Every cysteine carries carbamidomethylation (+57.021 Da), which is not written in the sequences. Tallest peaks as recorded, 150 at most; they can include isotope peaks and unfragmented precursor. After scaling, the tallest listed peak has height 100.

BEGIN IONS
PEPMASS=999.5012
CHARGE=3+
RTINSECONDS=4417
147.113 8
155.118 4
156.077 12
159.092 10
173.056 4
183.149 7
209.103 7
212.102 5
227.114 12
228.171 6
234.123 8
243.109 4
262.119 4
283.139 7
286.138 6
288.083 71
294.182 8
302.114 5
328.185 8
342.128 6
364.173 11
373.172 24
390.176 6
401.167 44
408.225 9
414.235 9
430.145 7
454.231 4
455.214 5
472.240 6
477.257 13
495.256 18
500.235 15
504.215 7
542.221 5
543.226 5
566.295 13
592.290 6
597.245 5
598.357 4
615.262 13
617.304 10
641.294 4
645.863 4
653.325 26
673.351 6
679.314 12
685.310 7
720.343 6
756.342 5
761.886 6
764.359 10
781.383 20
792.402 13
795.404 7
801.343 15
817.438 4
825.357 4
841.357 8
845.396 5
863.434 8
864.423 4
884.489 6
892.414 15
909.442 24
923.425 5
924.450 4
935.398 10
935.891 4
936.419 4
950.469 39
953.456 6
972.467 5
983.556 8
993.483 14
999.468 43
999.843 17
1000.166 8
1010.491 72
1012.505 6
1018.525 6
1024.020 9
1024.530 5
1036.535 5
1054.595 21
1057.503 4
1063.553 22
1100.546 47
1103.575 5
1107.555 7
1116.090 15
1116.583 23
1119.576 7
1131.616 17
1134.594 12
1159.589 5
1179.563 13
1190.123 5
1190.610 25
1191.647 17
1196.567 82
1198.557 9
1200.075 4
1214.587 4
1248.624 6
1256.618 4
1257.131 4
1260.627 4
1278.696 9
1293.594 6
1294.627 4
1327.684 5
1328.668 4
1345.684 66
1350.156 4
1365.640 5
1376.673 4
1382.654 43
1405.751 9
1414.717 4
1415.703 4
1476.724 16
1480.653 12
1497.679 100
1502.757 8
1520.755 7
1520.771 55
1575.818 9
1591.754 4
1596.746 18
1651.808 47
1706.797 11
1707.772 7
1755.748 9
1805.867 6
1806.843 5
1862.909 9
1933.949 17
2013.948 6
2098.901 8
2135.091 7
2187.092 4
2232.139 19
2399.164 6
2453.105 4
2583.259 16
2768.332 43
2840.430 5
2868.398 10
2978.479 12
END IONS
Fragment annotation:
mz,ion
1345.68,y13
1520.77,b15
1651.81,b16
950.47,y9
1116.58,y11-H2O
1063.55,y10
1054.60,b11
1191.65,b12
1933.95,b19
2583.26,y25
1476.72,y14
993.48,p-H2O+++
792.40,y7
477.26,y4
156.08,y1
679.31,y6
1134.59,y11
227.11,y2
1706.80,y16
364.17,y3
2868.40,y28
1862.91,b18
1405.75,b14
414.24,b4
1024.02,b20++
1502.76,b15-H2O
983.56,b10
863.43,y8
283.14,internal-PNA
209.10,y2-H2O
2399.16,y23
1248.62,y12
2013.95,y19
884.49,b9
1805.87,y17
286.14,internal-VAD
228.17,b2
592.29,y5
673.35,y13++
1024.53,b20++ 13C
1159.59,b23++
1327.68,y13-H2O
598.36,b6
1591.75,y15
1256.62,y24++
645.86,b13++
1200.08,y23++
2187.09,b22-H2O
1328.67,y13-NH3
1260.63,b25++
1376.67,b27-H2O++
First choice: KVADALTNAVAHVDDMPNALSALSDLHAH
Match confidence: almost certain
Competing matches: none close
Modified residues: none; Calculated mass: 2995.4822 Da; Precursor mass error: -0.1 ppm; Explained intensity: 33%; Bonds covered: 25 of 28; From protein: Hemoglobin subunit alpha (HBA1, P69905); Neutral mass: 2995.482 Da

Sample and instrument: The origin of the sample is Homo sapiens. Sample conditions: material: laser-microdissected glomeruli (FFPE kidney biopsy); clinical group: C3 glomerulonephritis. Proteins were proteolysed with trypsin.